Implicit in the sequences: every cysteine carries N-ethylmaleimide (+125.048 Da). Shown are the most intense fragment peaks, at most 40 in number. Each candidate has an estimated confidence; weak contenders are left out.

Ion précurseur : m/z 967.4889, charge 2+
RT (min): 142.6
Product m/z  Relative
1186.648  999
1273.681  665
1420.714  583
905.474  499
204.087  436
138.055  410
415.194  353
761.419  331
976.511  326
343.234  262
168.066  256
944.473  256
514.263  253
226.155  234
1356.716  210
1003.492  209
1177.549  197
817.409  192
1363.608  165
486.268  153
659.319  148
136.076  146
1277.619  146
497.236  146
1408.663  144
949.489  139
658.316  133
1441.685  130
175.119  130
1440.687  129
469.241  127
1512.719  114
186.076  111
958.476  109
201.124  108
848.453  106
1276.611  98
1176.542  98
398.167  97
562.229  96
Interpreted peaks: y3+ (343.234) | y7+ (761.419) | y8+ (848.453) | y9+ (905.474) | y10+ (976.511) | y12+ (1186.648) | y13+ (1273.681) | y14+ (1420.714) | y16++ (817.409) | b4+ (415.194) | b5+ (514.263) | y14-CH4SO+ (1356.716) | b4-NH3+ (398.167) | b5-NH3+ (497.236) | a5+ (486.268)
Match: VSNNVM[+15.9949]SPLAGSPFSSPVK
Match confidence: secure
Elemental formula: C84H136N22O28S | Calculated mass: 1932.9615 Da | Mass error: +0.9 ppm | Matched intensity: 55% | Backbone bonds with an ion: 10 of 18 | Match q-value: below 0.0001 | Species: Drosophila melanogaster | Stretches of unproven order: V1-N3, P8-L9, P13-S16, P17-K19

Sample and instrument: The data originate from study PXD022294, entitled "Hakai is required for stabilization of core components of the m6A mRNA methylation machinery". Sample: Drosophila melanogaster. Recorded for this sample: strain: S2R+; material: cells; genotype: control knockdown (lacZ dsRNA). Proteins were proteolysed with trypsin. The mass spectrometer used was Q Exactive Plus, with HCD as the fragmentation method.